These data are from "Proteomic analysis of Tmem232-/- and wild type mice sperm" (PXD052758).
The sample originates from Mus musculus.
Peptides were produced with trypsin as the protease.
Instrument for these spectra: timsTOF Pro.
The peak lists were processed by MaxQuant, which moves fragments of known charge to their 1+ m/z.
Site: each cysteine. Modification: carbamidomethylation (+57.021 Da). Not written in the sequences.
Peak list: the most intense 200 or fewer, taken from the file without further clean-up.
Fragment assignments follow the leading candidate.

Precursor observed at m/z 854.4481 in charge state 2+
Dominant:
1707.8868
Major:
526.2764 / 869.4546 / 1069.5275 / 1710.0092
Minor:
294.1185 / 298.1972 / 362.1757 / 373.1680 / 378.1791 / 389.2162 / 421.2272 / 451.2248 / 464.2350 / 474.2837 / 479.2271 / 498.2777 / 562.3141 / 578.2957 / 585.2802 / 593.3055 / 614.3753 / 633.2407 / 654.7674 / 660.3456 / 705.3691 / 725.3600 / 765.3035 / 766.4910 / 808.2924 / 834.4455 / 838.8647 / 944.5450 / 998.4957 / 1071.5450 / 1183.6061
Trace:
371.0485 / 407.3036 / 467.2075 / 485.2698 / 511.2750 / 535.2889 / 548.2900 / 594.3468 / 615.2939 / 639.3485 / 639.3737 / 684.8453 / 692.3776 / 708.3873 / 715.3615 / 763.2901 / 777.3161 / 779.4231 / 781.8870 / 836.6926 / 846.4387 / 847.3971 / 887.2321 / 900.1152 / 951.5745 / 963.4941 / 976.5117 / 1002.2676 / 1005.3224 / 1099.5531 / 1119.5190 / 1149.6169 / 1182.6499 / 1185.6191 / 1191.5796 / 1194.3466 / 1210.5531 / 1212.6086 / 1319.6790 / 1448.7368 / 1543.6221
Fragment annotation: y5 at 593.3055 | y7 +YL at 869.4546 | y8 +E at 998.4957 | y9 +A at 1069.5275 | y11 +HI at 1319.6790 | y11^2+ at 660.3456 | b3 +LFQ at 389.2162 | b4 +H at 526.2764 | b5 +I at 639.3737 | y4-NH3 at 479.2271 | y12-H2O^2+ at 715.3615 | b6-H2O at 692.3776 | p at 1707.8868
Best match: LFQHIAEYLPSYAR, 80%